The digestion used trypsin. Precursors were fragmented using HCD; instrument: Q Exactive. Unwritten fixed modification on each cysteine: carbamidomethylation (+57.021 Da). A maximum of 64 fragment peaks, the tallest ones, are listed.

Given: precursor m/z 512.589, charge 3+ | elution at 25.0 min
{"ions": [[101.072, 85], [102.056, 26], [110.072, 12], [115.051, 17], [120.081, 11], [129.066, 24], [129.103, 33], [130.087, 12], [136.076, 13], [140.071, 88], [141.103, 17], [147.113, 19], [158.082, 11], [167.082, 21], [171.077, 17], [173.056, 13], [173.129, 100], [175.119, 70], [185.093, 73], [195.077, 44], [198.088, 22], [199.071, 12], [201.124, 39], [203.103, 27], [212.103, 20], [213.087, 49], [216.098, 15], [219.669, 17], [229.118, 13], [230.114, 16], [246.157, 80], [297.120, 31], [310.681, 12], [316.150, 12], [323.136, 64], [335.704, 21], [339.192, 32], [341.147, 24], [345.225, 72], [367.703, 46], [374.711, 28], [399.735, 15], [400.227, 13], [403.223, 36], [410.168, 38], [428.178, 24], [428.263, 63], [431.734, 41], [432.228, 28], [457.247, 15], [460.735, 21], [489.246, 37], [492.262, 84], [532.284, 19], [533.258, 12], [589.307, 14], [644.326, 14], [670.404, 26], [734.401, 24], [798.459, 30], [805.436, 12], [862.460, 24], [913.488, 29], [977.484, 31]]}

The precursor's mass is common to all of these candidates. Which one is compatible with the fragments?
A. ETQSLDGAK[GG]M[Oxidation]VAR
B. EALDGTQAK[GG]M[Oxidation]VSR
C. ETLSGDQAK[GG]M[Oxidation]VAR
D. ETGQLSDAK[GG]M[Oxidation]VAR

The answer is A. Matched b and y ions: 13 for A, 1 for B, 8 for C and 9 for D.

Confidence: high
Fragment annotation: 175.119 = y1; 246.157 = y2; 345.225 = y3; 492.262 = y4; 734.401 = y5; 367.703 = y5++; 805.436 = y6; 403.223 = y6++; 862.460 = y7; 431.734 = y7++; 977.484 = y8; 489.246 = y8++; 589.307 = y10++; 428.263 = y4-CH4SO; 670.404 = y5-CH4SO; 335.704 = y5-CH4SO++; 798.459 = y7-CH4SO; 399.735 = y7-CH4SO++; 913.488 = y8-CH4SO; 457.247 = y8-CH4SO++; 644.326 = y11-H2O++; 213.087 = b2-H2O; 341.147 = b3-H2O; 428.178 = b4-H2O; 102.056 = a1; 203.103 = a2; 316.150 = SLD internal; 101.072 = imm. Q